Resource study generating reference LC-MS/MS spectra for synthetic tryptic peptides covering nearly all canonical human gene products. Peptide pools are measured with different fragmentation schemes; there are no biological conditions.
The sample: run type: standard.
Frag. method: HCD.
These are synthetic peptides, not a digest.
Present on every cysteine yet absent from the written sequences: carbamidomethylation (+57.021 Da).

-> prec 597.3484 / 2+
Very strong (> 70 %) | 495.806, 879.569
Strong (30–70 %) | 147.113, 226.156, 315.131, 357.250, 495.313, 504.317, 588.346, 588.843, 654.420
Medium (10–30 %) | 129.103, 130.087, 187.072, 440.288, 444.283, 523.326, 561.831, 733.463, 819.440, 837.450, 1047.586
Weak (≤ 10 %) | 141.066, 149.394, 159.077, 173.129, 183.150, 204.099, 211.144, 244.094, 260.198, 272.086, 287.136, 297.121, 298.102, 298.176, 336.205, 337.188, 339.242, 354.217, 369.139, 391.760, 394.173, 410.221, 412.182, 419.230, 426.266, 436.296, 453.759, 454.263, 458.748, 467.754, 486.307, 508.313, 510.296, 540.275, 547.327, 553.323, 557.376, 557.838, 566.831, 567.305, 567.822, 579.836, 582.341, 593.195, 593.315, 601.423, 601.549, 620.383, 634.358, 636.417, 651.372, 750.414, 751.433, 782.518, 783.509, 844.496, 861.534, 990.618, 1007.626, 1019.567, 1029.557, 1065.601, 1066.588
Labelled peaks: 129.10: y1-H2O+, 130.09: y1-NH3+, 147.11: y1+, 159.08: a2+, 183.15: internal-PI-CO, 187.07: b2+, 211.14: internal-PI, 226.16: internal-PK, 244.09: internal-DQ, 260.20: y2+, 287.14: a3+, 297.12: b3-H2O+, 298.10: b3-NH3+, 298.18: internal-PIS, 315.13: b3+, 339.24: y3-H2O+, 354.22: internal-QPK, 357.25: y3+, 391.76: y7++, 394.17: b4-H2O+, 410.22: b8-H2O++, 412.18: b4+, 419.23: b8++, 436.30: internal-PKPI, 440.29: y8++, 444.28: y4+, 458.75: b9-H2O++, 467.75: b9++, 495.31: y9-H2O++, 495.81: y9-NH3++, 504.32: y9++, 508.31: internal-PISPL, 523.33: internal-PKPIS, 540.28: b5+, 553.32: y10-NH3++, 561.83: y10++, 588.35: parent-H2O++, 588.84: parent-H2O++ 13C, 620.38: internal-PKPISP, 654.42: y6+, 750.41: b7+, 782.52: y7+, 819.44: b8-H2O+, 837.45: b8+, 879.57: y8+, 1007.63: y9+, 1047.59: b10+
Best match: ADQPKPISPLK - 99%
Modified residues: none | Molecular formula: C54H92N14O16 | Monoisotopic mass: 1192.6816 Da | Error: +0.6 ppm